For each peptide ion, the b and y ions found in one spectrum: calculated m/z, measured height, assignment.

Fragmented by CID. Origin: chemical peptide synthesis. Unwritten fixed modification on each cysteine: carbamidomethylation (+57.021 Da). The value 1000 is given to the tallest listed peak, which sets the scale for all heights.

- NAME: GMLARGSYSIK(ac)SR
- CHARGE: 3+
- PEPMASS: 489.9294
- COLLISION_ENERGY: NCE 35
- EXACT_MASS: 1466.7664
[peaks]
mz 175.119, i 20, ion y(1)
mz 189.069, i 150, ion b(2)
mz 216.632, i 30, ion y(3)++
mz 262.151, i 200, ion y(2)
mz 273.174, i 90, ion y(4)++
mz 302.153, i 80, ion b(3)
mz 316.690, i 160, ion y(5)++
mz 337.176, i 40, ion b(7)++
mz 373.190, i 30, ion b(4)
mz 398.222, i 90, ion y(6)++
mz 418.708, i 190, ion b(8)++
mz 432.257, i 650, ion y(3)
mz 462.224, i 220, ion b(9)++
mz 470.248, i 130, ion y(8)++
mz 518.766, i 200, ion b(10)++
mz 529.292, i 30, ion b(5)
mz 545.341, i 180, ion y(4)
mz 548.299, i 70, ion y(9)++
mz 583.817, i 500, ion y(10)++
mz 586.313, i 10, ion b(6)
mz 603.819, i 210, ion b(11)++
mz 632.373, i 290, ion y(5)
mz 640.359, i 1000, ion y(11)++
mz 647.335, i 30, ion b(12)++
mz 673.345, i 50, ion b(7)
mz 705.880, i 40, ion y(12)++
mz 795.436, i 30, ion y(6)
mz 836.408, i 110, ion b(8)
mz 923.440, i 60, ion b(9)

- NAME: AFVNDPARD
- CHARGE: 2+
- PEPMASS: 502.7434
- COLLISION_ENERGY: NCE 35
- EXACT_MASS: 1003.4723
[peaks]
mz 219.113, i 400, ion b(2)
mz 229.622, i 80, ion y(4)++
mz 290.146, i 70, ion y(2)
mz 318.181, i 270, ion b(3)
mz 344.156, i 10, ion y(6)++
mz 361.183, i 30, ion y(3)
mz 393.691, i 410, ion y(7)++
mz 432.224, i 140, ion b(4)
mz 436.225, i 1000, ion b(8)++
mz 458.236, i 700, ion y(4)
mz 467.225, i 170, ion y(8)++
mz 547.251, i 340, ion b(5)
mz 573.263, i 280, ion y(5)
mz 644.304, i 30, ion b(6)
mz 687.306, i 930, ion y(6)
mz 715.341, i 50, ion b(7)
mz 786.374, i 770, ion y(7)
mz 871.442, i 60, ion b(8)

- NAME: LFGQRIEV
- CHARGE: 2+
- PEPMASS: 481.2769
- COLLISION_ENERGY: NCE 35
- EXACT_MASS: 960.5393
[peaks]
mz 247.129, i 20, ion y(2)
mz 261.160, i 270, ion b(2)
mz 318.181, i 20, ion b(3)
mz 351.201, i 10, ion y(6)++
mz 358.216, i 20, ion b(6)++
mz 360.213, i 10, ion y(3)
mz 422.737, i 560, ion b(7)++
mz 424.735, i 100, ion y(7)++
mz 446.240, i 20, ion b(4)
mz 516.314, i 50, ion y(4)
mz 602.341, i 50, ion b(5)
mz 644.373, i 40, ion y(5)
mz 701.394, i 1000, ion y(6)
mz 715.425, i 140, ion b(6)
mz 844.468, i 110, ion b(7)
mz 848.462, i 70, ion y(7)

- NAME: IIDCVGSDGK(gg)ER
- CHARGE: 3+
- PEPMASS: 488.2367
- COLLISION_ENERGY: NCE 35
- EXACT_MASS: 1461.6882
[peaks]
mz 227.175, i 110, ion b(2)
mz 302.164, i 20, ion y(4)++
mz 304.162, i 20, ion y(2)
mz 342.202, i 20, ion b(3)
mz 359.678, i 20, ion y(5)++
mz 403.194, i 20, ion y(6)++
mz 431.704, i 60, ion y(7)++
mz 481.239, i 210, ion y(8)++
mz 502.233, i 10, ion b(4)
mz 561.254, i 60, ion y(9)++
mz 601.301, i 30, ion b(5)
mz 603.321, i 40, ion y(4)
mz 618.767, i 1000, ion y(10)++
mz 658.323, i 20, ion b(6)
mz 675.309, i 240, ion y(11)++
mz 718.348, i 20, ion y(5)
mz 805.380, i 10, ion y(6)
mz 860.382, i 10, ion b(8)
mz 862.401, i 50, ion y(7)
mz 961.470, i 20, ion y(8)

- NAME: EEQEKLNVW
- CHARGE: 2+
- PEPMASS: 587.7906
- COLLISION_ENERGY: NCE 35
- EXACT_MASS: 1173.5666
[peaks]
mz 205.097, i 1000, ion y(1)
mz 259.092, i 61, ion b(2)
mz 304.166, i 424, ion y(2)
mz 387.151, i 91, ion b(3)
mz 418.208, i 121, ion y(3)
mz 436.211, i 30, ion b(7)++
mz 458.748, i 182, ion y(7)++
mz 485.746, i 394, ion b(8)++
mz 516.194, i 121, ion b(4)
mz 523.269, i 91, ion y(8)++
mz 531.293, i 151, ion y(4)
mz 644.289, i 30, ion b(5)
mz 659.388, i 242, ion y(5)
mz 757.373, i 91, ion b(6)
mz 788.430, i 182, ion y(6)
mz 871.416, i 273, ion b(7)
mz 916.489, i 182, ion y(7)
mz 970.484, i 939, ion b(8)
mz 1045.531, i 121, ion y(8)

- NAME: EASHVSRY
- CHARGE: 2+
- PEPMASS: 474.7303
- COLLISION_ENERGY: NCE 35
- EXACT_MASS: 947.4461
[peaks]
mz 182.081, i 30, ion y(1)
mz 201.087, i 20, ion b(2)
mz 262.627, i 80, ion b(5)++
mz 331.174, i 430, ion y(5)++
mz 338.182, i 70, ion y(2)
mz 374.690, i 920, ion y(6)++
mz 384.193, i 580, ion b(7)++
mz 410.209, i 220, ion y(7)++
mz 425.178, i 1000, ion b(4)
mz 524.283, i 690, ion y(4)
mz 611.278, i 30, ion b(6)
mz 661.342, i 140, ion y(5)
mz 748.374, i 120, ion y(6)
mz 767.379, i 40, ion b(7)

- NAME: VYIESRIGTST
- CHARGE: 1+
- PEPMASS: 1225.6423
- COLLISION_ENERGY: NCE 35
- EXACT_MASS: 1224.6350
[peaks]
mz 376.223, i 20, ion b(3)
mz 505.266, i 30, ion b(4)
mz 592.298, i 20, ion b(5)
mz 634.352, i 30, ion y(6)
mz 721.384, i 1000, ion y(7)
mz 748.399, i 250, ion b(6)
mz 850.427, i 30, ion y(8)
mz 861.483, i 70, ion b(7)
mz 918.504, i 20, ion b(8)
mz 963.511, i 40, ion y(9)
mz 1019.552, i 40, ion b(9)
mz 1106.584, i 180, ion b(10)
mz 1126.574, i 30, ion y(10)

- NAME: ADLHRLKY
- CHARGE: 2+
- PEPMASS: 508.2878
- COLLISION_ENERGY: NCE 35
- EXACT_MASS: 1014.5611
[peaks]
mz 182.081, i 70, ion y(1)
mz 310.176, i 50, ion y(2)
mz 353.703, i 10, ion b(6)++
mz 358.714, i 110, ion y(5)++
mz 415.256, i 960, ion y(6)++
mz 417.751, i 1000, ion b(7)++
mz 423.260, i 30, ion y(3)
mz 437.214, i 40, ion b(4)
mz 472.769, i 80, ion y(7)++
mz 579.361, i 120, ion y(4)
mz 593.315, i 70, ion b(5)
mz 706.399, i 130, ion b(6)
mz 716.420, i 120, ion y(5)
mz 829.504, i 20, ion y(6)
mz 834.494, i 50, ion b(7)